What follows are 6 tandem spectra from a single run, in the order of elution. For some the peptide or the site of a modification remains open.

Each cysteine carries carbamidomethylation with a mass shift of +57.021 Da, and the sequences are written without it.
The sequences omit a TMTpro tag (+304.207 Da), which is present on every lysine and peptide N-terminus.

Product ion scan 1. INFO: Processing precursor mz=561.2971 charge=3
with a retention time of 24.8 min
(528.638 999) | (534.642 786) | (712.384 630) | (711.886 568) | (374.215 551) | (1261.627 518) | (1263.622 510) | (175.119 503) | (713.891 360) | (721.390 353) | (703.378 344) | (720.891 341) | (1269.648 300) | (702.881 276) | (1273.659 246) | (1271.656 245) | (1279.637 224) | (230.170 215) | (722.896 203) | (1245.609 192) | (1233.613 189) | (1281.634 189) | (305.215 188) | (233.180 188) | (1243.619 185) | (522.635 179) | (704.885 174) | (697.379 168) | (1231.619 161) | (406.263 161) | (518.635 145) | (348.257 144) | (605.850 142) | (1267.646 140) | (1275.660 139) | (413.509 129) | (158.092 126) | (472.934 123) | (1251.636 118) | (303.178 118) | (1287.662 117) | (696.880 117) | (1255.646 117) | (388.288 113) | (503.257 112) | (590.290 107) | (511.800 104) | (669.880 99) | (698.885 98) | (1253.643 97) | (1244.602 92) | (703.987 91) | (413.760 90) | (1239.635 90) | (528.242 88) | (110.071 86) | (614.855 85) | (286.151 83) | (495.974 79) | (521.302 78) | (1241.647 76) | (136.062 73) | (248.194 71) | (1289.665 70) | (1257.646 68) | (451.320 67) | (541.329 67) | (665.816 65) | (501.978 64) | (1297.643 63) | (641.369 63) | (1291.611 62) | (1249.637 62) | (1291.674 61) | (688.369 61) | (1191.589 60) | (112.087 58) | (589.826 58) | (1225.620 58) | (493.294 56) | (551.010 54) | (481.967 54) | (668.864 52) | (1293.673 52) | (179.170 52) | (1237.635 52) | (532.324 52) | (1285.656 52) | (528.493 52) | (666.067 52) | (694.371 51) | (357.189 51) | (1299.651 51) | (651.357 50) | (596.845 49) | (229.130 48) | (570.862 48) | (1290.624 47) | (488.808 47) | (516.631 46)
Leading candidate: TSS(+79.97)KSEAGAR
Certainty: 90%
Runners-up: TS(+79.97)SKSEAGAR, 10%
The fragments leave the site open.
Marked peaks, taking the likeliest candidate: y1 175.119 | y3 303.178 | y4 374.215 | y5 503.257 | y6 590.290 | y7²⁺ 511.800 | b1 406.263 | b2 493.294 | y1-NH3 158.092 | y2-NH3 229.130 | y3-NH3 286.151 | y4-NH3 357.189 | y9-H3PO4²⁺ 589.826 | b5-H3PO4²⁺ 541.329 | b6-H3PO4²⁺ 605.850 | b7-H3PO4²⁺ 641.369 | b8-H3PO4²⁺ 669.880 | prec-H3PO4³⁺ 528.638 | imm(R-NH3) 112.087 | tag ion 305.215

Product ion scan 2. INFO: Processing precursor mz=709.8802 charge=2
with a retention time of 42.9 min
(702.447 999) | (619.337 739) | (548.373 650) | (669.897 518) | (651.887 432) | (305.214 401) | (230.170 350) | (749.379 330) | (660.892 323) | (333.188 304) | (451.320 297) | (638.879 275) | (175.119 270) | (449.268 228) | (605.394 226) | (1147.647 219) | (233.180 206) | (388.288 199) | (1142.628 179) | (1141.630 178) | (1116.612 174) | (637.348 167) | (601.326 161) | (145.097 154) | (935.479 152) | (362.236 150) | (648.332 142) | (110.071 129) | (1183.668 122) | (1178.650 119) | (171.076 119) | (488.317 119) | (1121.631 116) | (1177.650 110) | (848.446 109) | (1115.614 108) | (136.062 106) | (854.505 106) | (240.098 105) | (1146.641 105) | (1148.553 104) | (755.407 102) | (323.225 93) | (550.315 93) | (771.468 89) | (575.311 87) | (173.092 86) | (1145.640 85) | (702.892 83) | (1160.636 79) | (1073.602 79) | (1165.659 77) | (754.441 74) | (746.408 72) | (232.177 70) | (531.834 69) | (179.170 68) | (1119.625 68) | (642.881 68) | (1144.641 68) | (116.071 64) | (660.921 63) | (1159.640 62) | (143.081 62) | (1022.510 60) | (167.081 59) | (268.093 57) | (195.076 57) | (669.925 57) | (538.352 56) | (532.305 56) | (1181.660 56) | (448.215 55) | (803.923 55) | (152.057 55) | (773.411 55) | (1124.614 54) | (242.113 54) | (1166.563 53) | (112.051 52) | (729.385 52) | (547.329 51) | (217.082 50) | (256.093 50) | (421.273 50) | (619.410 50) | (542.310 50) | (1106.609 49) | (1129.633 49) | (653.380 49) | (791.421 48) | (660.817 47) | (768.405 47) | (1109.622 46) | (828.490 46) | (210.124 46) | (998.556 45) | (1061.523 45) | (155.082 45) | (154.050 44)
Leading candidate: GSTS(+79.97)PGPK
Certainty: 98%
Marked peaks: y1 451.320 | y2 548.373 | y3 605.394 | y4 702.447 | b1 362.236 | b2 449.268 | b3 550.315 | y5-H3PO4 771.468 | b3-H2O 532.305 | b4-H3PO4 619.337 | b6-H3PO4 773.411 | a2 421.273 | prec-H3PO4²⁺ 660.892 | tag ion 305.214

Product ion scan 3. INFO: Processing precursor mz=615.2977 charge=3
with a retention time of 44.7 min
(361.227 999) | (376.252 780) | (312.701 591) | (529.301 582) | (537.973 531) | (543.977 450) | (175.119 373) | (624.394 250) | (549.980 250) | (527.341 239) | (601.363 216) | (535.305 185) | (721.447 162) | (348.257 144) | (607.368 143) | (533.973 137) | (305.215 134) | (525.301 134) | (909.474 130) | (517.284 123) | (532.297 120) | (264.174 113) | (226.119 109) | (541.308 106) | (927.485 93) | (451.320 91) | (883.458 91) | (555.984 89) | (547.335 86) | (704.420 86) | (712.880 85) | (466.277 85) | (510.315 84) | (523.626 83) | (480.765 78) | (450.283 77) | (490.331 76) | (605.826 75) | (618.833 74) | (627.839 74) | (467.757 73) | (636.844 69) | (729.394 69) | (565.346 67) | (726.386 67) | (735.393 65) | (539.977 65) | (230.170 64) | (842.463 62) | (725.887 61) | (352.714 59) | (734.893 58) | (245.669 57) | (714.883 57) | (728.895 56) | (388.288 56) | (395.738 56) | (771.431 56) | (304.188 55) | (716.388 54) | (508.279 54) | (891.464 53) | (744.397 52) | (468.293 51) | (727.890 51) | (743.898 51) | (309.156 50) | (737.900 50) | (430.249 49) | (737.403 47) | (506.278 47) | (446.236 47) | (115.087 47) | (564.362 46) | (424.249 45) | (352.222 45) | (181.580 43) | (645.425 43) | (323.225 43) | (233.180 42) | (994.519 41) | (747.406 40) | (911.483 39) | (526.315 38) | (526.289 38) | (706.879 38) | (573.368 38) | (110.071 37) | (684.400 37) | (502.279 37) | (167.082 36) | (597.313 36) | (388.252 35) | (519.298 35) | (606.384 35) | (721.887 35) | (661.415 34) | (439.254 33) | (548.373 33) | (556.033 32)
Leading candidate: APQTS(+79.97)SS(+79.97)PPPVRR
Certainty: 50%
Runners-up: APQT(+79.97)SSS(+79.97)PPPVRR, 35%; APQTSS(+79.97)S(+79.97)PPPVRR, 5%
The fragments leave the site open.
Marked peaks, taking the likeliest candidate: y1 175.119 | y4 527.341 | y4²⁺ 264.174 | y5 624.394 | y5²⁺ 312.701 | y6 721.447 | y6²⁺ 361.227 | b1 376.252 | b3 601.363 | y4-NH3 510.315 | y5-NH3 607.368 | y5-NH3²⁺ 304.188 | y6-NH3 704.420 | y6-NH3²⁺ 352.714 | y7-H3PO4²⁺ 395.738 | y8-H3PO4²⁺ 439.254 | b4-H2O 684.400 | b5-H3PO4 771.431 | a1 348.257 | a3 573.368 | PQ internal 226.119 | PPVR internal 450.283 | PPPVR internal 547.335 | tag ion 305.215

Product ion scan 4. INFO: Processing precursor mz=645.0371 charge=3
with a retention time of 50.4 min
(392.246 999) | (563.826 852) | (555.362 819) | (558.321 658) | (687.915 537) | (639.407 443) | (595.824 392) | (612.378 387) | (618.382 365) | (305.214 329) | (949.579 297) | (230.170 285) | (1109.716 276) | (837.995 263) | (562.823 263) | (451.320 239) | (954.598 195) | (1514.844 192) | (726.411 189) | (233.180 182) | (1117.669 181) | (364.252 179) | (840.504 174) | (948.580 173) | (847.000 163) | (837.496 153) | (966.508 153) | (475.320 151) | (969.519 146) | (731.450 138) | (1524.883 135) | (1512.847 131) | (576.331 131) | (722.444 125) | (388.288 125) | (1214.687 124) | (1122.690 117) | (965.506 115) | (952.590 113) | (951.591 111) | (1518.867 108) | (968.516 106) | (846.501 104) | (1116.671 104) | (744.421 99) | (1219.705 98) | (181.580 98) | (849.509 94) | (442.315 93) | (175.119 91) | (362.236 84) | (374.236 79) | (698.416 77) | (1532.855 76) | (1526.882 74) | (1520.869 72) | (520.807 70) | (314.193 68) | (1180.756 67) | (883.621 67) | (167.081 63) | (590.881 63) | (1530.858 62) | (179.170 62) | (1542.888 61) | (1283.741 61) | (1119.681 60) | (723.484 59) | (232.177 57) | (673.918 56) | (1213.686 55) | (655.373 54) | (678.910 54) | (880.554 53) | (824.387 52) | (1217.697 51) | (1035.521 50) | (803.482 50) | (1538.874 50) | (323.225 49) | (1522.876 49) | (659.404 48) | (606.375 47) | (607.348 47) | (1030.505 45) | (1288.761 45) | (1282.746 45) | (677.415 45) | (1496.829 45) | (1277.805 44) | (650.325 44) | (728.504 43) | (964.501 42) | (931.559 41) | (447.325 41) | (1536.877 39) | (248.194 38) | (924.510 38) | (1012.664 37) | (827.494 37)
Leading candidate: SPS(+79.97)PAPEKK
Certainty: 99%
Marked peaks: y1 451.320 | y2 883.621 | y2²⁺ 442.315 | y3 1012.664 | y4 1109.716 | y4²⁺ 555.362 | y5 1180.756 | y5²⁺ 590.881 | y6 1277.805 | y6²⁺ 639.407 | b1 392.246 | b5 824.387 | y7-H3PO4²⁺ 673.918 | y8-H3PO4²⁺ 722.444 | b3-H3PO4 558.321 | b4-H3PO4 655.373 | b5-H3PO4 726.411 | a1 364.252 | prec-H3PO4³⁺ 612.378 | PEK internal 659.404 | PAPEK internal 827.494 | tag ion 305.214

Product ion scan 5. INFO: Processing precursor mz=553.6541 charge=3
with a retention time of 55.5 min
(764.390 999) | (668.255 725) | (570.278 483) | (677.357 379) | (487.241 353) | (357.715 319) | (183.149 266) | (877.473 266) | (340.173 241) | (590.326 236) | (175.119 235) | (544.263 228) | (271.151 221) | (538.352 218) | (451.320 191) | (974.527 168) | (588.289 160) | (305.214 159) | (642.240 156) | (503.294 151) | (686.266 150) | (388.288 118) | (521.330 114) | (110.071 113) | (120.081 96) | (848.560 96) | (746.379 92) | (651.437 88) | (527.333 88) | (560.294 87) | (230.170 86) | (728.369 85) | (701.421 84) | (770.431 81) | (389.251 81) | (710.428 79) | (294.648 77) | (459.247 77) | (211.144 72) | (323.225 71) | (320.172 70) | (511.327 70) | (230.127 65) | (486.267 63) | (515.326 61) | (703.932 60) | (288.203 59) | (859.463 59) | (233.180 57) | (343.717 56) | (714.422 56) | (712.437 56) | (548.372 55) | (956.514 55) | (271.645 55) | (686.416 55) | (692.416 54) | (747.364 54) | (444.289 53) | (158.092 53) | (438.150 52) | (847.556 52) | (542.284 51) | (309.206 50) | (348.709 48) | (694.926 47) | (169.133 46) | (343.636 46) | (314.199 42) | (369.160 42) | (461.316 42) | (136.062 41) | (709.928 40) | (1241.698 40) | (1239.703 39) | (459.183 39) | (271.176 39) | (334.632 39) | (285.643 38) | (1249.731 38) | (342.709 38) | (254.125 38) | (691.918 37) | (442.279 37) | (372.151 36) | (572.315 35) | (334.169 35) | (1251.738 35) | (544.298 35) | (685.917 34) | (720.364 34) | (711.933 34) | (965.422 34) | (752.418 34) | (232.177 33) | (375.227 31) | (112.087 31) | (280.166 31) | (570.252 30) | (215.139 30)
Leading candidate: RPS(+79.97)SPVISK
Certainty: 65%
Runners-up: RPSS(+79.97)PVISK, 25%
The fragments leave the site open.
Marked peaks, taking the likeliest candidate: y1 451.320 | y2 538.352 | y3 651.437 | y5 847.556 | b1 461.316 | y2-NH3 521.330 | b2-NH3²⁺ 271.176 | b3-H3PO4²⁺ 314.199 | b4-H3PO4 714.422 | b4-H3PO4²⁺ 357.715 | imm(R-NH3) 112.087 | tag ion 305.214

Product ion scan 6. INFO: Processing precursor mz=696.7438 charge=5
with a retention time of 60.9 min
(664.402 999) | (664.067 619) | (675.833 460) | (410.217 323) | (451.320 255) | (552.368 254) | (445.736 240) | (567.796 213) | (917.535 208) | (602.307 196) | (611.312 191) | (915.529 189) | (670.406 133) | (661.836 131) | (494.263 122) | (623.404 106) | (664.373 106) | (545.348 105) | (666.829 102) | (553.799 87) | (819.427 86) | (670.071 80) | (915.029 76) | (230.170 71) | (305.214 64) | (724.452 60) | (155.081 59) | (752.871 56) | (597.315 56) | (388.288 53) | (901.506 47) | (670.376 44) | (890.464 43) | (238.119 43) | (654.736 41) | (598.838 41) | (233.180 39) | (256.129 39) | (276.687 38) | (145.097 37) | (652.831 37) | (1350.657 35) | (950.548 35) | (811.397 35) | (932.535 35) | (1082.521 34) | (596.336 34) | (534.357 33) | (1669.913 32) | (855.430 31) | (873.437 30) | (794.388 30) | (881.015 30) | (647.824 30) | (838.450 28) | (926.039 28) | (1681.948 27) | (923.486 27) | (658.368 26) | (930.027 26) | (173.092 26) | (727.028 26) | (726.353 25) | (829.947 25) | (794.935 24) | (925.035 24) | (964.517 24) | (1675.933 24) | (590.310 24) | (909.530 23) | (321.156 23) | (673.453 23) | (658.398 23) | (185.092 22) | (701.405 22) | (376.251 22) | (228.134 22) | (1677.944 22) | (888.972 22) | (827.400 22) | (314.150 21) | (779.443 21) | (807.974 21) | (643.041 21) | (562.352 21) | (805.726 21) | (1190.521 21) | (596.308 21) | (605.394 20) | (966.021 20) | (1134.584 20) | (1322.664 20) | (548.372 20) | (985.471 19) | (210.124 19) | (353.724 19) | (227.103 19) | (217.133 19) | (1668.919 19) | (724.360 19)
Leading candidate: RGEGDAPFSEPGTTSTQRPSS(+79.97)PETATK
Certainty: 70%
Runners-up: RGEGDAPFSEPGTTSTQRPS(+79.97)SPETATK, 15%; RGEGDAPFSEPGTTST(+79.97)QRPSSPETATK, 10%
The fragments leave the site open.
Marked peaks, taking the likeliest candidate: y1 451.320 | y2 552.368 | y2²⁺ 276.687 | y3 623.404 | y4 724.452 | y6 950.548 | b5 819.427 | b5²⁺ 410.217 | b6 890.464 | b6²⁺ 445.736 | b7²⁺ 494.263 | b8 1134.584 | b8²⁺ 567.796 | b9²⁺ 611.312 | b10 1350.657 | b10²⁺ 675.833 | b11²⁺ 724.360 | b12²⁺ 752.871 | b18³⁺ 727.028 | y2-H2O 534.357 | y3-H2O 605.394 | y4-H2O²⁺ 353.724 | y6-H2O 932.535 | y8-H3PO4²⁺ 553.799 | y12-H3PO4²⁺ 794.935 | y13-H3PO4²⁺ 838.450 | y14-H3PO4²⁺ 888.972 | b6-NH3 873.437 | b9-H2O²⁺ 602.307 | b10-H2O²⁺ 666.829 | b13-H2O²⁺ 794.388 | a10 1322.664 | TA-CO internal 145.097 | PG internal 155.081 | TA internal 173.092 | PS internal 185.092 | EP internal 227.103 | PGT-H2O internal 238.119 | PGT internal 256.129 | tag ion 305.214

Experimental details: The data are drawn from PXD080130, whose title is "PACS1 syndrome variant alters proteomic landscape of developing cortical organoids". The material is from Homo sapiens. The sample: material: cortical organoids. Cleaved with trypsin. Spectra were acquired by HCD fragmentation; the instrument was Orbitrap Fusion Lumos.